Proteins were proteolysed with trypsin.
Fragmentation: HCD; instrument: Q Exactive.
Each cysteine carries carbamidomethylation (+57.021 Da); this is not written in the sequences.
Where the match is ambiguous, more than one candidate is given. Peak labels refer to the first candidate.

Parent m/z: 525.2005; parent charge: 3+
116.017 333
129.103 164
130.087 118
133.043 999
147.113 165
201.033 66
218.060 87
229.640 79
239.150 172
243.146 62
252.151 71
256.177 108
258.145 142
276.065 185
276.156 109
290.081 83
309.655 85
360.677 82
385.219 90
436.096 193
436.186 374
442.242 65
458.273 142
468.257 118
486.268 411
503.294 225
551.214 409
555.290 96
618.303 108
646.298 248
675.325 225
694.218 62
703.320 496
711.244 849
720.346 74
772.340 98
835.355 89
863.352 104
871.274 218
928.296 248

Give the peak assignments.
y1-H2O = 129.103 | y1-NH3 = 130.087 | imm. C(cam) = 133.043 | y1 = 147.113 | int(CG) = 218.060 | b2-NH3 = 239.150 | b2 = 256.177 | y2-H2O = 258.145 | int(CD) = 276.065 | y2 = 276.156 | int(CE) = 290.081 | b3 = 385.219 | int(CCD) = 436.096 | y3 = 436.186 | a4 = 458.273 | b4-H2O = 468.257 | b4 = 486.268 | y4 = 551.214 | a5 = 618.303 | b5 = 646.298 | a6 = 675.325 | y5-NH3 = 694.218 | b6 = 703.320 | y5 = 711.244 | a7 = 835.355 | b7 = 863.352 | y6 = 871.274 | y7 = 928.296

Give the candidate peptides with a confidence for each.
VRETCGCCDCEK
Match confidence: 0.99

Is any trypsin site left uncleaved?
The missed-cleavage count is 1, with no cut after R2.